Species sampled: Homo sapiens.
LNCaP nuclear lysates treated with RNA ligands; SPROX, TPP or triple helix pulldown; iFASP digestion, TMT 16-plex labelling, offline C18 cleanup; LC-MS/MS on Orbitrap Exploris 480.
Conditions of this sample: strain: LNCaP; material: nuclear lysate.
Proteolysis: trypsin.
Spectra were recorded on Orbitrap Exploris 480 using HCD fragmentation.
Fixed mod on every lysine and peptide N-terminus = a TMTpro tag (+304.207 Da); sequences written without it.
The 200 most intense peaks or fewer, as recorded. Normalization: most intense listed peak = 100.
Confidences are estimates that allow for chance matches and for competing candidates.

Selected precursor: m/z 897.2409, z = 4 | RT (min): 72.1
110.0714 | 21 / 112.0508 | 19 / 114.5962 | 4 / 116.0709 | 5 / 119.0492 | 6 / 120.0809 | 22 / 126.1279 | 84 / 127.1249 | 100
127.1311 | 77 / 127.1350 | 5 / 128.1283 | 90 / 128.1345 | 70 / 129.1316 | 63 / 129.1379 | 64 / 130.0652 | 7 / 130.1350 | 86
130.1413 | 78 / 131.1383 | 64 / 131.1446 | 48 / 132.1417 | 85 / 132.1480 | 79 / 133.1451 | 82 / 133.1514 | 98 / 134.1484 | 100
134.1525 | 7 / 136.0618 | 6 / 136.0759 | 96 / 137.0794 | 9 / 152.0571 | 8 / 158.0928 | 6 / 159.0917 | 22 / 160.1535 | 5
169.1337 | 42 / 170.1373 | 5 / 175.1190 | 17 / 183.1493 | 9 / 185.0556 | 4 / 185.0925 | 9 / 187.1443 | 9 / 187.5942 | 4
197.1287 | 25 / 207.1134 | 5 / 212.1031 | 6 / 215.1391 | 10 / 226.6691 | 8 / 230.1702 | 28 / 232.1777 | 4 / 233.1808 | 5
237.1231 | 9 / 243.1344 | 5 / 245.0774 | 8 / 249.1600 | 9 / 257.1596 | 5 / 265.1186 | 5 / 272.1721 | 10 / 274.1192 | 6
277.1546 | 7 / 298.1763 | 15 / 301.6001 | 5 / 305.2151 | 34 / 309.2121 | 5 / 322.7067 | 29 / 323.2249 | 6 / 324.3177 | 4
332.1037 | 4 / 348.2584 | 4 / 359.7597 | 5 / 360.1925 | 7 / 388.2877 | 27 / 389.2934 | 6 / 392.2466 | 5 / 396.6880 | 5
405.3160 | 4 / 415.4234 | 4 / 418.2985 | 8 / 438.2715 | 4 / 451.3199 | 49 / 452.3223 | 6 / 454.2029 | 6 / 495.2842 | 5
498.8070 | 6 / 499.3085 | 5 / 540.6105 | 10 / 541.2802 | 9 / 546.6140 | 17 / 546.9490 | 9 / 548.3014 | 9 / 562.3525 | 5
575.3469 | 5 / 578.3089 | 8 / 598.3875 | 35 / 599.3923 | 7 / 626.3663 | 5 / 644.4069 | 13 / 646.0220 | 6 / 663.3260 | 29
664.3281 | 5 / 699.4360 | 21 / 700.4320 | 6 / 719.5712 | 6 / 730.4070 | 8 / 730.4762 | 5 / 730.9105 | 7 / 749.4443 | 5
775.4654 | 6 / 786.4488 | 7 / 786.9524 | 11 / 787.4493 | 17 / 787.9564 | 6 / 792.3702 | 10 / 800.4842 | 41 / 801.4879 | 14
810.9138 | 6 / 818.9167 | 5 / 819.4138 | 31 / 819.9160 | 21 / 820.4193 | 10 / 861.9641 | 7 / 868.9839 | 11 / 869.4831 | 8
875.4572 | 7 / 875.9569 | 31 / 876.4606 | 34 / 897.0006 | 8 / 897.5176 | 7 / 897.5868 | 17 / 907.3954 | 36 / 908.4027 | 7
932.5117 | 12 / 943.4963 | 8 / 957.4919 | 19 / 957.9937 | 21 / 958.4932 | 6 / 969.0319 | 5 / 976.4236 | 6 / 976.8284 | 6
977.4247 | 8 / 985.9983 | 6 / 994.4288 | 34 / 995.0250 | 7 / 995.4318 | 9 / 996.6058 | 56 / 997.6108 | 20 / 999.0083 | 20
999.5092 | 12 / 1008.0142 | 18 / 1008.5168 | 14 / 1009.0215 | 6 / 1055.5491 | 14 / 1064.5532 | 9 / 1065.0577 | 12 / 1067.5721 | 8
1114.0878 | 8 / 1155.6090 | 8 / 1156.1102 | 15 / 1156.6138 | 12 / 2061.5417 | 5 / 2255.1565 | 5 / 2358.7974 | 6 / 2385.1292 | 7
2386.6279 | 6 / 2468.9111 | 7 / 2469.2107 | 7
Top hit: NEDEDSPNKLYTLVTYVPVTTFK [secure]
PTMs: only the fixed ones
Elemental formula: C145[13C]21H260N30[15N]6O50
Monoisotopic mass: 3584.9436 Da
Mass error: -2.5 ppm
Bond coverage: 16 of 22
Protein's organism: Homo sapiens
Precursor neutral mass: 3584.934 Da
Peaks accounted for: 127.1249 is tag reporter; 134.1484 is tag reporter; 133.1514 is tag reporter; 136.0759 is imm. Y; 128.1283 is tag reporter; 130.1350 is tag reporter; 132.1417 is tag reporter; 126.1279 is tag reporter; 133.1451 is tag reporter; 132.1480 is tag reporter; 130.1413 is tag reporter; 127.1311 is tag reporter; 128.1345 is tag reporter; 131.1383 is tag reporter; 129.1379 is tag reporter; 129.1316 is tag reporter; 996.6058 is y6+; 451.3199 is y1+; 131.1446 is tag reporter; 169.1337 is int(VP-CO); 800.4842 is y4+; 907.3954 is b5+; 598.3875 is y2+; 994.4288 is b6+; 876.4606 is b10++ isotope; 305.2151 is tag ion; 819.4138 is b9++; 875.9569 is b10++; 663.3260 is b3+; 197.1287 is int(VP); 120.0809 is imm. F; 699.4360 is y3+; 819.9160 is b9++ isotope; 957.9937 is b11++ isotope; 999.0083 is b12-H2O++; 997.6108 is y6+ isotope; 957.4919 is b11++; 1008.0142 is b12++; 298.1763 is int(PVT); 1156.1102 is b15-NH3++; 1008.5168 is b12++ isotope; 1055.5491 is b13-H2O++; 801.4879 is y4+ isotope; 644.4069 is int(PNK); 1065.0577 is b13++ isotope; 999.5092 is b12-H2O++ isotope; 1156.6138 is b15-NH3++ isotope; 820.4193 is b9++ 2nd isotope; 215.1391 is int(TL); 792.3702 is b4+; 237.1231 is int(YT-CO); 249.1600 is int(LY-CO); 995.4318 is b6+ isotope; 1064.5532 is b13++; 185.0925 is int(SP); 187.1443 is int(TL-CO); 548.3014 is b2+; 137.0794 is imm. Y isotope; 1114.0878 is b14++; 245.0774 is int(ED); 1155.6090 is b15-H2O++; 360.1925 is int(YVP); 599.3923 is y2+ isotope; 134.1525 is tag reporter; 908.4027 is b5+ isotope; 277.1546 is int(LY); 498.8070 is y6++; 976.4236 is b6-H2O+; 212.1031 is int(PN); 1009.0215 is b12++ 2nd isotope; 958.4932 is b11++ 2nd isotope; 452.3223 is y1+ isotope; 664.3281 is b3+ isotope; 265.1186 is int(YT); 499.3085 is y6++ isotope; 127.1350 is tag reporter; 170.1373 is int(VP-CO) isotope